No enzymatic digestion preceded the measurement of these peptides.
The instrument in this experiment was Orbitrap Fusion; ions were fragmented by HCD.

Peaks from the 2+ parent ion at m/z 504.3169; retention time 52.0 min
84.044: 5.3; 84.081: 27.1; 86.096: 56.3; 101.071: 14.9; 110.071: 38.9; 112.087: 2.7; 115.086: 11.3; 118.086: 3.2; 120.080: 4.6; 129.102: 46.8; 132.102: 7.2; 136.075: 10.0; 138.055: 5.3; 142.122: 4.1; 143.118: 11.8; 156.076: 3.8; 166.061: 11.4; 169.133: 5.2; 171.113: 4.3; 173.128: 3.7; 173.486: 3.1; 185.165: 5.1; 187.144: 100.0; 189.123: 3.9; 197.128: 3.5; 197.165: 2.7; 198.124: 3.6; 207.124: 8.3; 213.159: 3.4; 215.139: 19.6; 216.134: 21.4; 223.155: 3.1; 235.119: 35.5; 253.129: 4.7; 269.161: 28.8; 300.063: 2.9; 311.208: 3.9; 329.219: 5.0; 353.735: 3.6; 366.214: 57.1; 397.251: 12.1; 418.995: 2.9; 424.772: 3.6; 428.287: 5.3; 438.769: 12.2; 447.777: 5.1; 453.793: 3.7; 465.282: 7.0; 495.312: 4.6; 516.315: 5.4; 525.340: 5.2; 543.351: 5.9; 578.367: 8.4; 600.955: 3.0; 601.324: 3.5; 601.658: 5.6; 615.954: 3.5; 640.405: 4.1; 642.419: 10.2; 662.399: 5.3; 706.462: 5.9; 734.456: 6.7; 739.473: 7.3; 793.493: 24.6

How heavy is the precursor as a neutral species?
A neutral mass of 1006.619 Da follows from (m/z − 1.00728) × 2.

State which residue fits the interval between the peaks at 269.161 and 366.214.
The separation is 97.053, consistent with proline (P) at residue mass 97.053.

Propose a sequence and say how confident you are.
TLSKIVPHI (prob. 99%)

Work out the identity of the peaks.
187.144 (a2); 366.214 (y3); 86.096 (Imm-L/I); 110.071 (Imm-H); 235.119 (internal PH); 269.161 (y2); 84.081 (Imm-K-NH3); 793.493 (y7); 216.134 (internal SK); 215.139 (b2); 438.769 (b8++); 397.251 (y7++); 642.419 (b6); 578.367 (y5); 207.124 (b4-NH3++); 739.473 (b7); 132.102 (y1); 465.282 (y4); 543.351 (b5); 706.462 (y6); 428.287 (internal SKIV); 525.340 (b5-H2O); 185.165 (internal IV-CO); 329.219 (internal LSK); 495.312 (precursor-H2O++); 311.208 (internal LSK-H2O); 453.793 (y8++); 198.124 (internal SK-H2O); 353.735 (y6++); 197.128 (b2-H2O); 213.159 (internal IV)

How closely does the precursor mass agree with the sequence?
The calculated m/z comes out at 504.3160, for an error of +1.7 ppm.

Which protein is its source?
CLIP-associating protein 1 (CLASP1, Q7Z460), residues 164 to 172.

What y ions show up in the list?
y1, y2, y3, y4, y5, y6, y7 and y8.